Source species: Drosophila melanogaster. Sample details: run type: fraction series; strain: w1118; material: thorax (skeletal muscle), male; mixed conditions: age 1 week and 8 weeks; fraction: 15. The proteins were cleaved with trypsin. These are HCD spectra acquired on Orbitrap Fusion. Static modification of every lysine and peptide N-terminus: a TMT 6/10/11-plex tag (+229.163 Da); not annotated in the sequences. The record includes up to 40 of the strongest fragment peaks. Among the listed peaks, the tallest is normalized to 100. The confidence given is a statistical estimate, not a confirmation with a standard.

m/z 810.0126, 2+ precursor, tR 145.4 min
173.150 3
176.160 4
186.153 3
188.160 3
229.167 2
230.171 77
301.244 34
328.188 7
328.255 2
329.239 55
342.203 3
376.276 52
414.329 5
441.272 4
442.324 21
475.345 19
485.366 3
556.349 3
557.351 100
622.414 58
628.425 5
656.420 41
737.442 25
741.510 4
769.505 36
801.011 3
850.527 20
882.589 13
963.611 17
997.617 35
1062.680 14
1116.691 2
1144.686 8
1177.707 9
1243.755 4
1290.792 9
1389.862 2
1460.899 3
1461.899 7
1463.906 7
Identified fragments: 376.276: y1 | 475.345: y2 | 622.414: y3 | 737.442: y4 | 850.527: y5 | 963.611: y6 | 1062.680: y7 | 1177.707: y8 | 1290.792: y9 | 329.239: b1 | 442.324: b2 | 557.351: b3 | 656.420: b4 | 769.505: b5 | 882.589: b6 | 997.617: b7 | 1144.686: b8 | 1243.755: b9 | 301.244: a1 | 414.329: a2 | 628.425: a4 | 741.510: a5 | 1116.691: a8 | 801.011: parent-H2O++ | 328.188: int. IDV | 342.203: int. LLD | 441.272: int. IDVL | 230.171: whole tag
Best hit: VIDVLLDFVK
Conf.: very strong, 99%
Lower-ranked matches: nothing close
Molecular formula: C72[13C]8H133N13[15N]2O19
Error: -0.3 ppm
Explained intensity: 94%
Bond coverage: 9 of 9
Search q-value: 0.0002
Neutral mass: 1618.011 Da
Stretches of unproven order: none